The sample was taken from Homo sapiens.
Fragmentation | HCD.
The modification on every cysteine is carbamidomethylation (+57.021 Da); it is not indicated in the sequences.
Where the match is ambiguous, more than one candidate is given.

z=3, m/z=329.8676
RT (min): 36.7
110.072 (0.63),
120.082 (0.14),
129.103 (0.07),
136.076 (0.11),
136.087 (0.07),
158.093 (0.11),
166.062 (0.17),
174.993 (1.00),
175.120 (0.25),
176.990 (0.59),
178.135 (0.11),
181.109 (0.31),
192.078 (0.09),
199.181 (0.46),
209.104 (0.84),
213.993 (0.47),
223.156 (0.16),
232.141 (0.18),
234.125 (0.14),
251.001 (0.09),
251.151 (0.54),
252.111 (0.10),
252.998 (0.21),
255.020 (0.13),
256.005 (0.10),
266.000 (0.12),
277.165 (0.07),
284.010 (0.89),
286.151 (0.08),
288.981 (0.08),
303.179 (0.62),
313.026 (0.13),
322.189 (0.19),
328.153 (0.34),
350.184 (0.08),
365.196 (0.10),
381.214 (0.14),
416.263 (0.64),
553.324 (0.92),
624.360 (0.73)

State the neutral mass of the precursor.
986.581 Da. Working: subtract the proton mass 1.00728 from the m/z, then multiply by 3.

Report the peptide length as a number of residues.
9 residues.

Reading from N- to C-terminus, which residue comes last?
Arginine (R).

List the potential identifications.
LLHAHLAGR
Reliability: 99%
Not ruled out: none in contention

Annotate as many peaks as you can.
110.07 → imm(H)
158.09 → y1-NH3
175.12 → y1
199.18 → a2
232.14 → y2
277.17 → y5²⁺
286.15 → y3-NH3
303.18 → y3
322.19 → internal LHA
381.21 → y7²⁺
416.26 → y4
553.32 → y5
624.36 → y6

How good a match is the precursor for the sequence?
Calculated m/z: 329.8664; error: +3.6 ppm.